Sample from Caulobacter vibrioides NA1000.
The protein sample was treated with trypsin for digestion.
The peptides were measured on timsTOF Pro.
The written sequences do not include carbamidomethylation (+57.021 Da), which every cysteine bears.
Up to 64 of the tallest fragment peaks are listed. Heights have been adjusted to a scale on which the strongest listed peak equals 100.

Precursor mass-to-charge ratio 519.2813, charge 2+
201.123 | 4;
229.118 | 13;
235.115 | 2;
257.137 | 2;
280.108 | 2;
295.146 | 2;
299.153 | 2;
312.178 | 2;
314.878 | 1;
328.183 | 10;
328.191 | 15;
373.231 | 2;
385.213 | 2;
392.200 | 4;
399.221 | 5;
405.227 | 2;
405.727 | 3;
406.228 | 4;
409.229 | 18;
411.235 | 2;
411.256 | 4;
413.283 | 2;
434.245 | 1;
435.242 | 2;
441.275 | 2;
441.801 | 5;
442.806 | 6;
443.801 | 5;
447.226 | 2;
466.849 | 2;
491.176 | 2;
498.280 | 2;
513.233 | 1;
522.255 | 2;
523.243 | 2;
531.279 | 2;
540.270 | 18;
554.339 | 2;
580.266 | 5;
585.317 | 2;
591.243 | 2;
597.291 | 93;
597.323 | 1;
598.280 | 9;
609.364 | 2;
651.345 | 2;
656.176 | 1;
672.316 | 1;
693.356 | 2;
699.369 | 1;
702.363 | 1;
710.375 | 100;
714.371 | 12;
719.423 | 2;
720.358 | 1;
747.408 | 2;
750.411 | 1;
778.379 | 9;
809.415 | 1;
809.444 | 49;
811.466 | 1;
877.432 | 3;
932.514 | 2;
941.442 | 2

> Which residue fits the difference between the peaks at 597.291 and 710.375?
The gap equals 113.084 and corresponds to leucine or isoleucine (L/I), which has a residue mass of 113.084.

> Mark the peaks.
y2 +HR 312.18
y3 +P 409.23
y4 +M 540.27
y5 +G 597.29
y5^2+ 299.15
y6 +L 710.38
y7 +V 809.44
y7^2+ 405.23
b2 +DI 229.12
b3 +V 328.18
y3-17 392.20
y4-17 523.24
y5-17 580.27
a2 201.12

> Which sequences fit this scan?
DIVLGMPHR
Confidence: 99%
Lower-ranked matches: -

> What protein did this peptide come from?
2-oxoglutarate dehydrogenase E1 component (sucA, A0A0H3C4B5), residues 286 to 294.

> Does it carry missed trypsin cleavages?
It has none.